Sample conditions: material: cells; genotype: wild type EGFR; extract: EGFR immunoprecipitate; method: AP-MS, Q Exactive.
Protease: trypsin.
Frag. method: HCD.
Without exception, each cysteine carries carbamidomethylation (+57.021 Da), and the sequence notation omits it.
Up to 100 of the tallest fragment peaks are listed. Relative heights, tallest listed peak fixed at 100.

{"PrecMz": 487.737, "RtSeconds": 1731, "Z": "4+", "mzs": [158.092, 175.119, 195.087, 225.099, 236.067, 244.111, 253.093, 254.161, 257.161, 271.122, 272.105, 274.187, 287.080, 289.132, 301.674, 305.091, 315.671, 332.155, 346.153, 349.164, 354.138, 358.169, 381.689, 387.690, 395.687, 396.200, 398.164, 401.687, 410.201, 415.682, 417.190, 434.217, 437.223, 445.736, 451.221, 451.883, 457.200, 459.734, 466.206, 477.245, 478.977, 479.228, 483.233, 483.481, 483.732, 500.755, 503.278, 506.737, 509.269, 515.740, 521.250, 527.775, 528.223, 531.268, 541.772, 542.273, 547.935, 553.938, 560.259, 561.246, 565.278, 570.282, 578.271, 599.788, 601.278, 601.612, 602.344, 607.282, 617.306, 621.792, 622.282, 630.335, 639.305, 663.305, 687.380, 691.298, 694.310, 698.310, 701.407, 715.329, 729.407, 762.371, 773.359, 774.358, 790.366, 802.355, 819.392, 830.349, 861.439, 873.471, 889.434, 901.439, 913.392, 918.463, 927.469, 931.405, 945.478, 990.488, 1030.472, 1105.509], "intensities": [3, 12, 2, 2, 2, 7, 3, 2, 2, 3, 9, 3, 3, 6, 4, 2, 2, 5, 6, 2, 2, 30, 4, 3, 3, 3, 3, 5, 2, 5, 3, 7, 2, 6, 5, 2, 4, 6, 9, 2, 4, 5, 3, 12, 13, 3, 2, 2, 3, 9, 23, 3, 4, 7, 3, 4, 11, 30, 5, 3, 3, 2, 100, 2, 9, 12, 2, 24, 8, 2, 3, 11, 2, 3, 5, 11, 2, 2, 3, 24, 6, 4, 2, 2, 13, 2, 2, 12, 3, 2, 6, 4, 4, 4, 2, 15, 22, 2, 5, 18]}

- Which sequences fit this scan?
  {"KCPRNYVVTDHGSCVR": "almost certain, 99%"}

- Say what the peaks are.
  y1 175.12
y2 274.19
y3 434.22
y4 521.25
y5 578.27
y6 715.33
y6^2 358.17
y7 830.35
y7^2 415.68
y8 931.41
y8^2 466.21
y9 1030.47
y9^2 515.74
y10^2 565.28
y14^3 553.94
y15^3 607.28
b2 289.13
b6 819.39
b6^2 410.20
b7 918.46
b7^2 459.73
b8^2 509.27
b10^2 617.31
y1-17 158.09
y2-17 257.16
y3-17 417.19
y5-18 560.26
y5-17 561.25
y6-17 698.31
y6-18^2 349.16
y8-18 913.39
y8-18^2 457.20
y9-18^2 506.74
y13-17^2 773.36
b2-18 271.12
b2-17 272.11
b5-17 639.31
b6-17^2 401.69
b7-17 901.44
b7-17^2 451.22
b8-17^2 500.76
p-18^4 483.23
p-17^4 483.48
int. HG 195.09
int. DH-28 225.10
int. DH 253.09
int. PR 254.16
int. GSC-18 287.08
int. GSC 305.09
int. TDH 354.14
int. PRNY 531.27
int. PRNYV 630.34
int. PRNYVV 729.41
p-17^4 M+1 483.73